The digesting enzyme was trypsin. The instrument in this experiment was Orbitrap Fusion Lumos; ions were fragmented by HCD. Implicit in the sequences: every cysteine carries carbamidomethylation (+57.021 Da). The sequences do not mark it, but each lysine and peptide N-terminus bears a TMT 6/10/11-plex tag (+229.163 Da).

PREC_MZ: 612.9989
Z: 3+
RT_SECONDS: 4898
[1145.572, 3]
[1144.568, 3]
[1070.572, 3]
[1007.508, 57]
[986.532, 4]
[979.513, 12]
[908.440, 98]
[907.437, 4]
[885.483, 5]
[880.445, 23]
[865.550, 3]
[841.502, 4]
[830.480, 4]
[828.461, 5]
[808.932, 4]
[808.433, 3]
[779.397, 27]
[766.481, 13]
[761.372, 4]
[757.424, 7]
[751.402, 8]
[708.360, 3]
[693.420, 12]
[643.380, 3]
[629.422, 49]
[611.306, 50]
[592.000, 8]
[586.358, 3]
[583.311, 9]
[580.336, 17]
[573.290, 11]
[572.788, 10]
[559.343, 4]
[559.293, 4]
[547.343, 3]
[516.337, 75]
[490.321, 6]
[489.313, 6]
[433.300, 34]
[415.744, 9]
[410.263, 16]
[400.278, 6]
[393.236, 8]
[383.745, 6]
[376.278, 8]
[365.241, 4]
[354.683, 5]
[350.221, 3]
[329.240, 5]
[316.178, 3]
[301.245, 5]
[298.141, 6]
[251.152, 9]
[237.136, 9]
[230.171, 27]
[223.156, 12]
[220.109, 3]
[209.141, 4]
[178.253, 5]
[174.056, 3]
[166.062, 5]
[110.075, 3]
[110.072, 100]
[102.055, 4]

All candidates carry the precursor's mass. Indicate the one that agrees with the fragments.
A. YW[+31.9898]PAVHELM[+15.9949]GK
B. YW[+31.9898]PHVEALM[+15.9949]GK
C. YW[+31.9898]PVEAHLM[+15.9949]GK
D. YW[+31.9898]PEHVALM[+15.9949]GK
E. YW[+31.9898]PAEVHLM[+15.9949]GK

Option E.

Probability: 90%
Ions assigned: imm(E) = 102.055 | imm(H) = 110.072 | int VH-CO = 209.141 | int HL-CO = 223.156 | tag ion = 230.171 | int VH = 237.136 | int HL = 251.152 | int PAE = 298.141 | int VHL = 350.221 | a1 = 365.241 | y1 = 376.278 | y5-CH4SO^2+ = 383.745 | b1 = 393.236 | y5^2+ = 415.744 | y2 = 433.300 | y3-CH4SO = 516.337 | b7^2+ = 572.788 | b7^2+ isotope = 573.290 | y3 = 580.336 | a2 = 583.311 | b2 = 611.306 | y4-CH4SO = 629.422 | y4 = 693.420 | b3 = 708.360 | a4 = 751.402 | y5-CH4SO = 766.481 | b4 = 779.397 | y5 = 830.480 | y6-CH4SO = 865.550 | a5 = 880.445 | b5 = 908.440 | a6 = 979.513 | b6 = 1007.508 | b7 = 1144.568 | b7 isotope = 1145.572